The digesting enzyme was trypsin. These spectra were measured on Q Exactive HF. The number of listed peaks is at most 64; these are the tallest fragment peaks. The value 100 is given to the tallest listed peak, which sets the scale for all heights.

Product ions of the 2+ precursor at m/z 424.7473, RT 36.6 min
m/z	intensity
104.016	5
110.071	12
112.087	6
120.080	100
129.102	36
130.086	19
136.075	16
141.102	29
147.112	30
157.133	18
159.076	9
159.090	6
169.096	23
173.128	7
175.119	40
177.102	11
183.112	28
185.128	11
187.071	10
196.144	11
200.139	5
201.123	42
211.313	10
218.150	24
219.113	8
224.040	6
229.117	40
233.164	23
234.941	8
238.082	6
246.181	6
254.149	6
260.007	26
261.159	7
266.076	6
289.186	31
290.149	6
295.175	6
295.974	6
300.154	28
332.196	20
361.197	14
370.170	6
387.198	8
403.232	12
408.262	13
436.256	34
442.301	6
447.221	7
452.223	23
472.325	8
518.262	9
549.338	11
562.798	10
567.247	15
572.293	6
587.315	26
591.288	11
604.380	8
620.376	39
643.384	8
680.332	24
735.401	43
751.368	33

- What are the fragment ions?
  immonium F = 120.08, y1-18 = 129.10, y1-17 = 130.09, y1 = 147.11, y2-18 = 200.14, a2 = 201.12, y2 = 218.15, b2 = 229.12, y3 = 289.19, FAA internal = 290.15, b3 = 300.15, ALF internal = 332.20, ALFA internal = 403.23, y4 = 436.26, DALF internal = 447.22, y5 = 549.34, y6 = 620.38, y7 = 735.40

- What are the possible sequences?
  LDALFAAK, probability 99%

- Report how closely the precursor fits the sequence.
  theoretical_mz=424.7475; error=-0.4 ppm.

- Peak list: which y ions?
  y1, y2, y3, y4, y5, y6 and y7.